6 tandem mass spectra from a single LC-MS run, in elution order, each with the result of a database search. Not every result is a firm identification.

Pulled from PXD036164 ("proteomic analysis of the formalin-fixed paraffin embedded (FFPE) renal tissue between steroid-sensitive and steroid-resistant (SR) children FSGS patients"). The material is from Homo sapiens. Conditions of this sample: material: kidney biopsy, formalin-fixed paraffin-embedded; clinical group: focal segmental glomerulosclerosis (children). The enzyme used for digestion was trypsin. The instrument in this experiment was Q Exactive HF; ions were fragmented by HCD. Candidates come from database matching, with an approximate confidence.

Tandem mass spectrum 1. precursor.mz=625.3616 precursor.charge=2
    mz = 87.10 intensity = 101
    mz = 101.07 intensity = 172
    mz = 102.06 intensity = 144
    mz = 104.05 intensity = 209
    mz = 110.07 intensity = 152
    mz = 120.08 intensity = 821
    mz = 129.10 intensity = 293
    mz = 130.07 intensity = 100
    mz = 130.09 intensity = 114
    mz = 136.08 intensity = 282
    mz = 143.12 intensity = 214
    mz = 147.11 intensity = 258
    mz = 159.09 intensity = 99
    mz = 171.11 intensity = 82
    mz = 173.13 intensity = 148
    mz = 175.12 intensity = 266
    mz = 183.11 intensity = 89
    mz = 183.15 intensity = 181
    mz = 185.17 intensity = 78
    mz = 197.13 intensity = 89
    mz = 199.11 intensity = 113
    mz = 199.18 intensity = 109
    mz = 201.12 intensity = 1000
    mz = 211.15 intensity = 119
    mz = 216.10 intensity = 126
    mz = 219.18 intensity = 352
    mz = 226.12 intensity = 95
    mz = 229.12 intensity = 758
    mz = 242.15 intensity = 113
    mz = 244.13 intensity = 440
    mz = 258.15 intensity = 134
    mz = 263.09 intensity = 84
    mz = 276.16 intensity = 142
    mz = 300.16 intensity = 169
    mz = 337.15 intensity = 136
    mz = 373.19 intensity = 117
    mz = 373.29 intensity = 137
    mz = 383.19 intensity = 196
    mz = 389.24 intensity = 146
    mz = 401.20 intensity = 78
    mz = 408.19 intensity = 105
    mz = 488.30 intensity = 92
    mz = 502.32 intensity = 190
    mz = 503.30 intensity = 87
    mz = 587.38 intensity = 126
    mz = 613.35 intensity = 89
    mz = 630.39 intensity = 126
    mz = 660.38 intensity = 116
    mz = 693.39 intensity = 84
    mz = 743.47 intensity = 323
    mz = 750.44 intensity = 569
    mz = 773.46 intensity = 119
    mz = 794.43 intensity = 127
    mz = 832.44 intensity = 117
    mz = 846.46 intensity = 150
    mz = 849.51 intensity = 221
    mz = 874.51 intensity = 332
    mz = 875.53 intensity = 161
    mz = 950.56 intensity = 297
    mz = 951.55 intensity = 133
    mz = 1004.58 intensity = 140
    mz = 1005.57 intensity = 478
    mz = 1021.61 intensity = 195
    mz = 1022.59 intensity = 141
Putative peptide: unassigned
Neutral mass: 1248.709 Da

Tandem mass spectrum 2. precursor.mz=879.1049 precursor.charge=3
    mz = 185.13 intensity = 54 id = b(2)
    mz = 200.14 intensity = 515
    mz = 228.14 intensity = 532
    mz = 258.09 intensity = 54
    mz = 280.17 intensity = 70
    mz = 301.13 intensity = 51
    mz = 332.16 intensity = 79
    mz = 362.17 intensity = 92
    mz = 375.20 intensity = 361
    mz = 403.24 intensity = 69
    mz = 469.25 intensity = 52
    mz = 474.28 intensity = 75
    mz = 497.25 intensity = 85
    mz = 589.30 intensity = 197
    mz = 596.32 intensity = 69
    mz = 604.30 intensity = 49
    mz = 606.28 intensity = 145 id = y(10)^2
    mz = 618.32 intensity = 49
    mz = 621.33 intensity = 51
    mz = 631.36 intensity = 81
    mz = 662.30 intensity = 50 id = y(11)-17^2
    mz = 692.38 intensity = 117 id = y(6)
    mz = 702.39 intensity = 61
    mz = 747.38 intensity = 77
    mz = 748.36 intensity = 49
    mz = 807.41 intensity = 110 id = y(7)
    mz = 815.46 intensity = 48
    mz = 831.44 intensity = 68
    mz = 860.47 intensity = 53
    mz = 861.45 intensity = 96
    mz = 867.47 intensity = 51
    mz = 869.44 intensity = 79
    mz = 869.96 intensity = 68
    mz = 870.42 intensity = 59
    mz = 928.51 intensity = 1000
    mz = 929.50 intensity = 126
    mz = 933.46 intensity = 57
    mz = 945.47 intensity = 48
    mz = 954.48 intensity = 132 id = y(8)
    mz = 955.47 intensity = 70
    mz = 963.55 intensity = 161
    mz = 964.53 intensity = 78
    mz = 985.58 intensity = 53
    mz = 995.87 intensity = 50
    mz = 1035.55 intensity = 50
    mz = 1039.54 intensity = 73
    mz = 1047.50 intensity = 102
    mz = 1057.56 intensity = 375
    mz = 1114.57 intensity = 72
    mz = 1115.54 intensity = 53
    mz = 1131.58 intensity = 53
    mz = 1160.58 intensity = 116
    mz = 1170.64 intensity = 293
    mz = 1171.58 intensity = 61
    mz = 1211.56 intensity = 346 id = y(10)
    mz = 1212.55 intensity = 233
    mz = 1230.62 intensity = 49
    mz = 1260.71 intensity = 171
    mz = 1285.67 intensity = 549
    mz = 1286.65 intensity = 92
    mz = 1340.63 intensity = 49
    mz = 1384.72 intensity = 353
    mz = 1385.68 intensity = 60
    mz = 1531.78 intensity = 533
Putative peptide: LAAQGKFVTTEFEPC[Carbamidomethyl]FDAADFIR isolated at M+2
How sure: 90%
PTMs: carbamidomethylation on C15
Organism: Homo sapiens
Neutral mass: 2634.293 Da (M+2 peak)

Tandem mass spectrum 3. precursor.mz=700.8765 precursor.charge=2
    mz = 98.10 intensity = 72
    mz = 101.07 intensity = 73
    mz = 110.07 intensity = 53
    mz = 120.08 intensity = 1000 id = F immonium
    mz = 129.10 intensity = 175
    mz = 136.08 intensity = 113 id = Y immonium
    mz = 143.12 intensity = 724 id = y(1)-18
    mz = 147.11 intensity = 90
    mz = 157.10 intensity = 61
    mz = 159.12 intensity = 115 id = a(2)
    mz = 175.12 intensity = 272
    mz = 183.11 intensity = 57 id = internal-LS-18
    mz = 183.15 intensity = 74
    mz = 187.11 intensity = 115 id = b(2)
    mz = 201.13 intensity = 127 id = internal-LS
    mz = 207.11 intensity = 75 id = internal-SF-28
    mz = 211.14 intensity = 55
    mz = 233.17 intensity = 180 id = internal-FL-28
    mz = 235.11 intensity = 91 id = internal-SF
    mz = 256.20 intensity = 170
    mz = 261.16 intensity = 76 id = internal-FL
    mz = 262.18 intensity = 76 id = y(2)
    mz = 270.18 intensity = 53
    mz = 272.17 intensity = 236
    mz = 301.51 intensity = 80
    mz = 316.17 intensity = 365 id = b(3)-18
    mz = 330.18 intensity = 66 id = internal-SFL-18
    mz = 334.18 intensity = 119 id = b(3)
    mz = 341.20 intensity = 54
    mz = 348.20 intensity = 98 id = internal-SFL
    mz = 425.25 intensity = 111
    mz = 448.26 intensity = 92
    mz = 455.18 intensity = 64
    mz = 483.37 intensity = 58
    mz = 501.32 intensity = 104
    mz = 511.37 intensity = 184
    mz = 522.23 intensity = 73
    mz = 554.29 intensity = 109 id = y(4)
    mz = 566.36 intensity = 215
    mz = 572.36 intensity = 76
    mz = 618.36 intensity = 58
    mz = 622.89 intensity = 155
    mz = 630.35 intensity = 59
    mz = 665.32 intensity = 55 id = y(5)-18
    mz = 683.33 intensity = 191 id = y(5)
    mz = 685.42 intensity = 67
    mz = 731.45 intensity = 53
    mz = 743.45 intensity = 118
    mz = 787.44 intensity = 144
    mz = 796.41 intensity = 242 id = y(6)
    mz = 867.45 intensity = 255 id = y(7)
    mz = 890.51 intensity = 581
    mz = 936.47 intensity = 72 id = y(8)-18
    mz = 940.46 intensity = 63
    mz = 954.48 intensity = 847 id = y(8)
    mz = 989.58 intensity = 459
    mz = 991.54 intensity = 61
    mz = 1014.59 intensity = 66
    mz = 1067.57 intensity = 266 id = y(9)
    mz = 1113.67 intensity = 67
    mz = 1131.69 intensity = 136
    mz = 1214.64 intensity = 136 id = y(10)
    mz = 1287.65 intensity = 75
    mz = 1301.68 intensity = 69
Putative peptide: VSFLSALEEYTK[Methyl]
How sure: 35%
Runners-up: VSFLSALEE[Methyl]YTK [15%]
Positional isomers that this scan does not fully resolve.
Neutral mass: 1399.738 Da

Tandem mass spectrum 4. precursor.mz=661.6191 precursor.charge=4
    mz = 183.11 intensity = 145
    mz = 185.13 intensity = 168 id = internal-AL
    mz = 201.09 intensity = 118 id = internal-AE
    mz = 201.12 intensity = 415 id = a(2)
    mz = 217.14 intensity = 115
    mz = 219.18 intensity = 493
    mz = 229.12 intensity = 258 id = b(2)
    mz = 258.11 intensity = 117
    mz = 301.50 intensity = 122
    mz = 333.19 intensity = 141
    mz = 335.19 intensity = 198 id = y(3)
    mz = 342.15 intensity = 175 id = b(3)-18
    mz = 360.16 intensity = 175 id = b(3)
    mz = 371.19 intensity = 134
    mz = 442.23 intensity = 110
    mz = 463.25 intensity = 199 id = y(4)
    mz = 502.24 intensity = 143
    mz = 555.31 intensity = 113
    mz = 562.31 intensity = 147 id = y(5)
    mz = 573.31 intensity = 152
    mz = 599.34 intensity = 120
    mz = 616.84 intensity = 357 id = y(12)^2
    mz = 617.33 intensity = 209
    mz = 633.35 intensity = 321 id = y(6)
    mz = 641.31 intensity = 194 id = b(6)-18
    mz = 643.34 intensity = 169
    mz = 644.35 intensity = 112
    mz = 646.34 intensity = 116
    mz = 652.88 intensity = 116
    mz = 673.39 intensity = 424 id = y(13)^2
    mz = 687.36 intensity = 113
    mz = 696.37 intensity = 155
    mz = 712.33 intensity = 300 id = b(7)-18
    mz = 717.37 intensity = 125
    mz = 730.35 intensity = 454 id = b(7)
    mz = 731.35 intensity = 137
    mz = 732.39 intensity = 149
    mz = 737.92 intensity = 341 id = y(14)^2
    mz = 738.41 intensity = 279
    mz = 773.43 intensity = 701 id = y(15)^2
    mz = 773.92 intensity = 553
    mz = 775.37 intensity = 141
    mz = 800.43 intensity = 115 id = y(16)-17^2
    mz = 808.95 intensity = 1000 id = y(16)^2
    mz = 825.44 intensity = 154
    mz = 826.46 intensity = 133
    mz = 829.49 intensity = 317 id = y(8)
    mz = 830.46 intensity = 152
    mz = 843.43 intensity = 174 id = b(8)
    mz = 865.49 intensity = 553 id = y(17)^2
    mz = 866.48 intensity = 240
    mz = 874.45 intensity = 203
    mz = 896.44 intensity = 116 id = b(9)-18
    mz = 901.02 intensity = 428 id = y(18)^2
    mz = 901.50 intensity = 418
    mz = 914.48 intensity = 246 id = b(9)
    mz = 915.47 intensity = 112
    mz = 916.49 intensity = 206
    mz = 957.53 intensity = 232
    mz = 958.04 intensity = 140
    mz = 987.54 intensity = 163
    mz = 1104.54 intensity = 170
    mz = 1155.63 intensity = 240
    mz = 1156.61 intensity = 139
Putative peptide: EVMLDAALALAAEISSK[Methyl]SPVAVQSTK
How sure: 85%
PTMs: methylation on K17
Organism: Homo sapiens
Neutral mass: 2642.447 Da

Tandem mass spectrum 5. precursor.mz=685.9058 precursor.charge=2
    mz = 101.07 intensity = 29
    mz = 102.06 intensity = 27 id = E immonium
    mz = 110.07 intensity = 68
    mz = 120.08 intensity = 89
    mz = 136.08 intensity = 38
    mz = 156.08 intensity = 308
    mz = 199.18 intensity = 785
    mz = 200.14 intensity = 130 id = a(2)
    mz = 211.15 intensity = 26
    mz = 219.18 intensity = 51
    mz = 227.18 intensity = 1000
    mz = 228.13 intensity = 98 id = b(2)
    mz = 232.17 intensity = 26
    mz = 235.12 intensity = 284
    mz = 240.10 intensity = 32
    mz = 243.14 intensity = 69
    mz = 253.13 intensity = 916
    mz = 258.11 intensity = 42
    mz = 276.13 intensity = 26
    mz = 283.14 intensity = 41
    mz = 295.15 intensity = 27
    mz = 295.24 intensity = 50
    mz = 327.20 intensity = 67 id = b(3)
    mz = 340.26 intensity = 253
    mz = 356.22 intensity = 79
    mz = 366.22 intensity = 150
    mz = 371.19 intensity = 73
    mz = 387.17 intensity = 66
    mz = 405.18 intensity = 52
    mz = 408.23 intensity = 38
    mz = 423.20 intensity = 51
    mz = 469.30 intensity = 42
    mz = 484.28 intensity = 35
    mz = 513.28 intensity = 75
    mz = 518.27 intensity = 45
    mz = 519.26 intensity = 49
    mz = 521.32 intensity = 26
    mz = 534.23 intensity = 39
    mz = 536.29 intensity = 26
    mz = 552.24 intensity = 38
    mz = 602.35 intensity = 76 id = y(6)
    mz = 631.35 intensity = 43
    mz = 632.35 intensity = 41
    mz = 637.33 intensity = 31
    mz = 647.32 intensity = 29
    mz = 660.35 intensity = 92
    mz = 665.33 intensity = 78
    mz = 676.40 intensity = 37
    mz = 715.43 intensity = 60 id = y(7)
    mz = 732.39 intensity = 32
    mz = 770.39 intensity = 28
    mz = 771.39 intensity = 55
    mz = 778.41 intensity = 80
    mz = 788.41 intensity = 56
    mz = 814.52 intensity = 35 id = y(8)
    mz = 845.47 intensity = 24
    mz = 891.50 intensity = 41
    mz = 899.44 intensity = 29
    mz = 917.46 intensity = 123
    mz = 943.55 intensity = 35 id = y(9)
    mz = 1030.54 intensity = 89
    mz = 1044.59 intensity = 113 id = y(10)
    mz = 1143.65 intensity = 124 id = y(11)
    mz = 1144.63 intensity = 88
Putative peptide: NLVTEVLGALE[Methyl]AK
How sure: 25%
Runners-up: NLVTEVLGALEAK[Methyl] [10%]
Positional isomers that this scan does not fully resolve.
Neutral mass: 1369.797 Da

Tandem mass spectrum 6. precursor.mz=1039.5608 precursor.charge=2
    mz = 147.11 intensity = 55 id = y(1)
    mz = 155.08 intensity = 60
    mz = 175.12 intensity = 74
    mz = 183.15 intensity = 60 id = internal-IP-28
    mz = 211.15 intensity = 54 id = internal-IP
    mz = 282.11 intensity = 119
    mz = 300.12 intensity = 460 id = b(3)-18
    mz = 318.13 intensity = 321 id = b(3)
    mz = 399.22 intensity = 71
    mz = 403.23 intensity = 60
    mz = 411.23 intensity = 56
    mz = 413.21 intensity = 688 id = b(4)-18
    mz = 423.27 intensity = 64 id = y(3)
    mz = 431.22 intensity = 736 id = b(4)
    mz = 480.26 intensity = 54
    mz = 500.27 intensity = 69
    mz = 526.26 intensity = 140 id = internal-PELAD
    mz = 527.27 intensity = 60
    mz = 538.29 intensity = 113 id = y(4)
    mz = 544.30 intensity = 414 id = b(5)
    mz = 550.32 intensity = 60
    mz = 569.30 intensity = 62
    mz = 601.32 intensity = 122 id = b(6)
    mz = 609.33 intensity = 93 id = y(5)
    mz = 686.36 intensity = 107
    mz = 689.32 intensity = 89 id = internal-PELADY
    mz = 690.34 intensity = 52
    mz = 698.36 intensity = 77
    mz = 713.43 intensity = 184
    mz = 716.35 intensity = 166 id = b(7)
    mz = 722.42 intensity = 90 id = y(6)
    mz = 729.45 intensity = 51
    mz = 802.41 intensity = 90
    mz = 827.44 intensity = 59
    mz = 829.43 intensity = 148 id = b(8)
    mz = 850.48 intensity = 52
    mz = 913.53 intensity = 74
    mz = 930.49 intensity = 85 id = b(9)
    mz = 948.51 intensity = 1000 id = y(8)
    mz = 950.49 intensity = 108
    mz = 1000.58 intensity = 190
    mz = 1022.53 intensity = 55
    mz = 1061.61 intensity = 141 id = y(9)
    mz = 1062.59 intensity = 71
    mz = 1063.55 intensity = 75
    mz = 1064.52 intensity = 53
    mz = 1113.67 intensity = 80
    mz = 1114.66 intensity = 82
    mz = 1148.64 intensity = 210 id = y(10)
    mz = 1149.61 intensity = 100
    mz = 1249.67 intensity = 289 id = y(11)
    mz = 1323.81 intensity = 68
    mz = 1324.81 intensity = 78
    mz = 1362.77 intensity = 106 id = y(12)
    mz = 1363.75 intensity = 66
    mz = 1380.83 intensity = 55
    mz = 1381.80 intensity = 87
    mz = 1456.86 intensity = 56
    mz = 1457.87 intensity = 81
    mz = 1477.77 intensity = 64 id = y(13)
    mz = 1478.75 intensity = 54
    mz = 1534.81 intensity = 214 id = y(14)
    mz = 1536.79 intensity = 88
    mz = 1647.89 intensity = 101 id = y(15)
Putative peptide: [Formyl]-TSTILGDITSIPELADYIK
How sure: 90%
PTMs: formylation on the N-terminus
Organism: Homo sapiens
Neutral mass: 2077.107 Da